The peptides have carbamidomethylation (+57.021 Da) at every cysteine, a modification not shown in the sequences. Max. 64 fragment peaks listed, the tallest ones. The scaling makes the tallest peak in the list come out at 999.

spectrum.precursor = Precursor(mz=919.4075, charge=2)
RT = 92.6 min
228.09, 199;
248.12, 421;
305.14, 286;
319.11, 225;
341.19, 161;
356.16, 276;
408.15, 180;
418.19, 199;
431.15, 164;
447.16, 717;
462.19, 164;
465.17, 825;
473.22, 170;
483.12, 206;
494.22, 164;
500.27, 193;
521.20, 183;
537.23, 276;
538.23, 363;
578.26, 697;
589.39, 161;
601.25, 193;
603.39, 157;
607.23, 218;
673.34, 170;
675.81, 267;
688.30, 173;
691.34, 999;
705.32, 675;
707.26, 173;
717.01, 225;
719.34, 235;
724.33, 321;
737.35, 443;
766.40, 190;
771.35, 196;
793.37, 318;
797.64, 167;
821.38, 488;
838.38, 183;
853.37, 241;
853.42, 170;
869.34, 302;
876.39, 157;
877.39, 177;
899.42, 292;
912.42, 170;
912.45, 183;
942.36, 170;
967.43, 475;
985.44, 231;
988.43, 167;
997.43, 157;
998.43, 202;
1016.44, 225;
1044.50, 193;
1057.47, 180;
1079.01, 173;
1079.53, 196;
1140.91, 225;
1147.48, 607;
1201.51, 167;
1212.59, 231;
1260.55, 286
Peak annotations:
248.12 → y(2)+
408.15 → y(3)+
447.16 → y(4)-H2O+
465.17 → y(4)+
521.20 → b(4)-NH3+
538.23 → b(4)+
578.26 → y(5)+
673.34 → y(6)-H2O+
691.34 → y(6)+
724.33 → b(6)+
853.37 → b(7)+
967.43 → y(8)-H2O+
985.44 → y(8)+
988.43 → a(8)+
998.43 → b(8)-H2O+
1016.44 → b(8)+
1147.48 → b(9)+
1201.51 → y(10)+
1260.55 → b(10)+
Peptide matches:
1) FQDFVSEYMLIGCTQ	almost certain
PTMs: only the fixed ones
Elemental formula: C82H120N18O26S2
Monoisotopic mass: 1836.8063 Da
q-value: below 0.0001

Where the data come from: Protease for the digest: trypsin. Analysis was carried out on timsTOF Pro.